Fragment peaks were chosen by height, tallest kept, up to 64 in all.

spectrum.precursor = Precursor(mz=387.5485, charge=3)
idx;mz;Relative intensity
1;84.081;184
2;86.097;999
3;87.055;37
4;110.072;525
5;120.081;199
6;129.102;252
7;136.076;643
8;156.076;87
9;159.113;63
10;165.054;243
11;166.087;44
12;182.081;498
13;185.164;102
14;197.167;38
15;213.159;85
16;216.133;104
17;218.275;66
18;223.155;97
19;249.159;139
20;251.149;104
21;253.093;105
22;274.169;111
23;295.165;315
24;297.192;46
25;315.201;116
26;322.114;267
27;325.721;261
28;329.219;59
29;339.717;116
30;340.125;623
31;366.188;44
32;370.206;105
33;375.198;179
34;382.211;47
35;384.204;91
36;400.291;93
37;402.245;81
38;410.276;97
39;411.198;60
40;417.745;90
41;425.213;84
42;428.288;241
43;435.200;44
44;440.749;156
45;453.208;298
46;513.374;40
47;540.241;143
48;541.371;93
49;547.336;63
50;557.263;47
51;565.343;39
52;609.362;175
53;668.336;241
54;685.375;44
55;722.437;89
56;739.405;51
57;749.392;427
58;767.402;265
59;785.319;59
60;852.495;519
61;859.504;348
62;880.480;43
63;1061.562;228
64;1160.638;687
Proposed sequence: VSDHISKVLY
Reliability: 0.99
Modifications: none; Chemical formula: C53H85N13O16; Species: Homo sapiens; Neutral mass: 1159.624 Da; Order taken from the database: S2-D3, S6-K7
Ion assignments: K-17 immonium = 84.08, L/I immonium = 86.10, H immonium = 110.07, Y immonium = 136.08, a2 = 159.11, y1 = 182.08, int. VL-28 = 185.16, int. VL = 213.16, int. SK = 216.13, int. HI-28 = 223.16, int. HI = 251.15, int. DH = 253.09, y2 = 295.17, int. SKV-18 = 297.19, int. SKV = 315.20, int. SDH-18 = 322.11, int. ISK = 329.22, int. SDH = 340.13, b7-18^2 = 375.20, b7^2 = 384.20, int. ISKV = 428.29, int. SDHI = 453.21, y5 = 609.36, y6 = 722.44, a7 = 739.41, b7-18 = 749.39, b7 = 767.40, y7 = 859.50, y9 = 1061.56, parent = 1160.64

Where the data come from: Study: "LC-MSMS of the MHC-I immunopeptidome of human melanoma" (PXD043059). The sample originates from Homo sapiens. These are peptides measured without any protease digest. Tandem mass spectra were obtained on orbitrap.